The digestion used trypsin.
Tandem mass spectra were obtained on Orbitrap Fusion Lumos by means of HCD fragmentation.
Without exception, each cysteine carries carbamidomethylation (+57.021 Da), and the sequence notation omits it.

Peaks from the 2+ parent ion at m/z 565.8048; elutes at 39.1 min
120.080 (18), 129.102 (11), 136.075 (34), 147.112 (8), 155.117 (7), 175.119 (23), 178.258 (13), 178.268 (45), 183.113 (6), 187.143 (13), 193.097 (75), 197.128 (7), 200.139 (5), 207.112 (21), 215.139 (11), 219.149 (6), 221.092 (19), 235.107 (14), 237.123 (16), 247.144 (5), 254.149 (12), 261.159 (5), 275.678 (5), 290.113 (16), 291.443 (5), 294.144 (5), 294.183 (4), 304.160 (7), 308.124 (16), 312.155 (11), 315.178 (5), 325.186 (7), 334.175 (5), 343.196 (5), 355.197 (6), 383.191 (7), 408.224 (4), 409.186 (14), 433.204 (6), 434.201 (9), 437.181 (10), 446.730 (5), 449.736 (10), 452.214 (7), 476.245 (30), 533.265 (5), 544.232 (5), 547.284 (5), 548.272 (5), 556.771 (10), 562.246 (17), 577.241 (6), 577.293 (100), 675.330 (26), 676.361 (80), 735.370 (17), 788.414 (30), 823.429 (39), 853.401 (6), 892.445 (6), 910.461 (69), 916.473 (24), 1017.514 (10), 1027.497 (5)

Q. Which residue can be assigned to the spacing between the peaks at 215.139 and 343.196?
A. Observed 128.057, residue mass 128.059, matched to glutamine (Q).

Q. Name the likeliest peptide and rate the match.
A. LTQLLEEER (very high, 99%)

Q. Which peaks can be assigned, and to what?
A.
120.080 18 ?
129.102 11 ?
136.075 34 ?
147.112 8 ?
155.117 7 ?
175.119 23 y1
178.258 13 ?
178.268 45 ?
183.113 6 ?
187.143 13 a2
193.097 75 ?
197.128 7 b2-H2O
200.139 5 ?
207.112 21 ?
215.139 11 b2
219.149 6 ?
221.092 19 ?
235.107 14 ?
237.123 16 ?
247.144 5 ?
254.149 12 ?
261.159 5 ?
275.678 5 ?
290.113 16 ?
291.443 5 ?
294.144 5 ?
294.183 4 ?
304.160 7 y2
308.124 16 ?
312.155 11 ?
315.178 5 ?
325.186 7 b3-H2O
334.175 5 ?
343.196 5 b3
355.197 6 ?
383.191 7 ?
408.224 4 ?
409.186 14 ?
433.204 6 y3
434.201 9 ?
437.181 10 ?
446.730 5 ?
449.736 10 y7-H2O^2
452.214 7 ?
476.245 30 ?
533.265 5 ?
544.232 5 y4-H2O
547.284 5 ?
548.272 5 ?
556.771 10 ?
562.246 17 y4
577.241 6 ?
577.293 100 ?
675.330 26 y5
676.361 80 ?
735.370 17 ?
788.414 30 y6
823.429 39 ?
853.401 6 ?
892.445 6 ?
910.461 69 ?
916.473 24 y7
1017.514 10 y8
1027.497 5 ?
Likely also present: GYSFVTTAER (2+, m/z 565.78): 221.09 b2, 308.12 b3, 476.25 y4, 577.29 y5, 676.36 y6, 823.43 y7, 910.46 y8